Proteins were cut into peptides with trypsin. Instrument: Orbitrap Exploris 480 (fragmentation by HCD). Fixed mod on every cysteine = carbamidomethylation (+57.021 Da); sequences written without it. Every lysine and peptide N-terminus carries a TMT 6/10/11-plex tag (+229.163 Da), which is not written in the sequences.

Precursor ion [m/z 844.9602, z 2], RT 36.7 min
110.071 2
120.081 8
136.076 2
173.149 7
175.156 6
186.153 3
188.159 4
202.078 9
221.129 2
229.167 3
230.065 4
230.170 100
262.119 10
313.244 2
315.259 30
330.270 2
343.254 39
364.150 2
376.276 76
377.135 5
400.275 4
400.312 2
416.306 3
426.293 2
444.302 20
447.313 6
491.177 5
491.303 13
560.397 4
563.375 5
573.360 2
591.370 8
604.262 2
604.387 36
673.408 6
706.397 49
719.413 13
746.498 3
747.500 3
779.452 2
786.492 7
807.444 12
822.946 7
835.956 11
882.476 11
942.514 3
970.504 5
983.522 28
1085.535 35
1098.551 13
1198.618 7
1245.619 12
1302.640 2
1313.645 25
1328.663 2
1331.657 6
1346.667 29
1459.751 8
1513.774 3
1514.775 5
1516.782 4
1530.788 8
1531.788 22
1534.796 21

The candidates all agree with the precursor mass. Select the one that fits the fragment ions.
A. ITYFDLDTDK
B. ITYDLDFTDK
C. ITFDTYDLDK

Answer: C

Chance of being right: 99%
What each peak is: tag ion 230.170 | y1 376.276 | b4 706.397 | b1 343.254 | y3 604.387 | b7 1085.535 | a1 315.259 | y9 1346.667 | y6 983.522 | b9 1313.645 | b2 444.302 | y4 719.413 | y2 491.303 | y7 1098.551 | b5 807.444 | y8 1245.619 | precursor-H2O 2+ 835.956 | y5 882.476 | immonium F 120.081 | b3 591.370 | b8 1198.618 | b6 970.504 | a3 563.375 | a6 942.514 | a2 416.306 | b3-H2O 573.360 | y9-H2O 1328.663 | internal-TFD 364.150 | a5 779.452 | immonium Y 136.076 | b2-H2O 426.293